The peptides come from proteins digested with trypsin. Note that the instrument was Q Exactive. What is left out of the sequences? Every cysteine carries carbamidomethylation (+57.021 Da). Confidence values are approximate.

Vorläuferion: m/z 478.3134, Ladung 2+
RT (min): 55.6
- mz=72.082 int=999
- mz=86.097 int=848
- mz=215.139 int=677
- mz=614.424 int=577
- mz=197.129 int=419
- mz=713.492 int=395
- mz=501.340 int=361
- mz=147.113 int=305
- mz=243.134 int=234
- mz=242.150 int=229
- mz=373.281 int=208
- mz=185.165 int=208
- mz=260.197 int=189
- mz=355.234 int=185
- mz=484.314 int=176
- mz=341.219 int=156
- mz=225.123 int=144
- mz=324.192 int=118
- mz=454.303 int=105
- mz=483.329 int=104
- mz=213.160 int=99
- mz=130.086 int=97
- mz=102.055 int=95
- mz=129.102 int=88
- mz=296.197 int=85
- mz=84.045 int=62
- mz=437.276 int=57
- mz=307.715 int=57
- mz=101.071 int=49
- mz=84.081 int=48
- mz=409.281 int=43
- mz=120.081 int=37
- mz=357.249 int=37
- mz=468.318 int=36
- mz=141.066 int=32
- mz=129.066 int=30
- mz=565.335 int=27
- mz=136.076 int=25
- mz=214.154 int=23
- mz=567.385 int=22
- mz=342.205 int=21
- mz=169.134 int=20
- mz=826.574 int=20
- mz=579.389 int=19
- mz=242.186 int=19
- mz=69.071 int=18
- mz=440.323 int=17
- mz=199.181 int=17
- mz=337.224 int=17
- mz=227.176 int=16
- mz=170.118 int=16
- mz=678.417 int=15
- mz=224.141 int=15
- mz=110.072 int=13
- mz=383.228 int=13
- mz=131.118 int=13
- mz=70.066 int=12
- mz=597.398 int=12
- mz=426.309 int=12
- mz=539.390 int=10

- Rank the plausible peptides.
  {"ELVIQLLK": 0.99}

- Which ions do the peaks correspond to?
  imm. V	72.08
imm. L/I	86.10
a_2	215.14
y_5	614.42
y_6	713.49
y_4	501.34
y_1	147.11
b_2	243.13
internal IQ	242.15
y_3	373.28
internal LV-CO	185.17
y_2	260.20
internal IQL	355.23
y_4-NH3	484.31
internal VIQ	341.22
b_2-H2O	225.12
b_3-H2O	324.19
internal LVIQ	454.30
y_4-H2O	483.33
internal LV	213.16
y_1-NH3	130.09
a_1	102.06
y_1-H2O	129.10
imm. E-H2O	84.05
b_4-H2O	437.28
y_5++	307.72
imm. Q	101.07
imm. K-NH3	84.08
y_6++	357.25
internal IQLL	468.32
b_5-H2O	565.34
internal IQ-CO	214.15
b_3	342.21
y_7	826.57
y_2-H2O	242.19
internal LL-CO	199.18
internal LL	227.18
b_6-H2O	678.42
y_5-NH3	597.40

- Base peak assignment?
  The peak at m/z 72.082 is the ion imm. V, which here means the immonium ion of valine.

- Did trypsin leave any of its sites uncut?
  Missed cleavages: none.

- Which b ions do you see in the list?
  b2 and b3.

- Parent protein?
  Gamma-glutamyl phosphate reductase (proA, Q7N7B1), residues 182 to 189.